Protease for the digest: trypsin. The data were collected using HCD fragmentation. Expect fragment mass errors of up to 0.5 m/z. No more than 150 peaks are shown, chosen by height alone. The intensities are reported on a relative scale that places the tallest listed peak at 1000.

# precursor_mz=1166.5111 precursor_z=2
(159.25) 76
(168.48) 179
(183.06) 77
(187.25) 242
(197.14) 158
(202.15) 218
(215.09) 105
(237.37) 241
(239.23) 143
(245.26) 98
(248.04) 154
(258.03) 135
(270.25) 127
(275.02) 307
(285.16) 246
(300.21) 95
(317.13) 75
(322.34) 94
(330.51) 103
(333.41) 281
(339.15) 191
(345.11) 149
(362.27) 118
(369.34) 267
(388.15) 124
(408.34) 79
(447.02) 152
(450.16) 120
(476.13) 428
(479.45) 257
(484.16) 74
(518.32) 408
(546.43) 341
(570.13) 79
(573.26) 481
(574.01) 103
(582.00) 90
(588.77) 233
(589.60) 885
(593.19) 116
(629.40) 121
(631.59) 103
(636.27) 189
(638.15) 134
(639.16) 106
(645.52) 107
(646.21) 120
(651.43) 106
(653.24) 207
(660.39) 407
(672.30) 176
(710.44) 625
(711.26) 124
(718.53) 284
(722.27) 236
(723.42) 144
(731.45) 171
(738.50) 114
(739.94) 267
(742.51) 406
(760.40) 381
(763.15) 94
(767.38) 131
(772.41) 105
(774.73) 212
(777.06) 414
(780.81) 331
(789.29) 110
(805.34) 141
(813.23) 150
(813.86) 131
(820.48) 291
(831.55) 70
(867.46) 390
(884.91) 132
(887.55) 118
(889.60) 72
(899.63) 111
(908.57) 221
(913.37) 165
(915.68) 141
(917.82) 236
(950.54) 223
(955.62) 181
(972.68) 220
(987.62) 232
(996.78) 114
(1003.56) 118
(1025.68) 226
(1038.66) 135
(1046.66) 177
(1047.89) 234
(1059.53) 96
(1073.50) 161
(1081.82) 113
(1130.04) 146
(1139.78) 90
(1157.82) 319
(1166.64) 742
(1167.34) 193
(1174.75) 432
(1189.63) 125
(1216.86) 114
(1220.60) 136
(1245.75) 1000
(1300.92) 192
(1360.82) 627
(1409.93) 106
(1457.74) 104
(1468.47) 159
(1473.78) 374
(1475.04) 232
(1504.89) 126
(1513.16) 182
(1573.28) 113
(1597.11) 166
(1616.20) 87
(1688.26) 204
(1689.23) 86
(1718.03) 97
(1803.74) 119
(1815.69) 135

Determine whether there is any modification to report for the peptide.
No, nothing to report.

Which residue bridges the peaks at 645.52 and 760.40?
Here the gap is 114.88, a match for aspartate (D) with its residue mass of 115.03.

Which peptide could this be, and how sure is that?
GEVDEDDVLDAQEEQAAGQSAR (confidence 0.99)

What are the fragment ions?
159.25 a2, 187.25 b2, 333.41 y3, 518.32 y5, 589.60 y6, 645.52 b6, 660.39 y7, 742.51 b7-H2O, 760.40 b7, 831.55 a8, 899.63 y9-H2O, 917.82 y9, 972.68 b9, 1046.66 y10, 1059.53 a10, 1157.82 parent-H2O(2+), 1174.75 y11, 1245.75 y12, 1360.82 y13, 1473.78 y14

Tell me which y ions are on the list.
y3, y5, y6, y7, y9, y10, y11, y12, y13 and y14.

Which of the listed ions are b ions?
b2, b6, b7 and b9.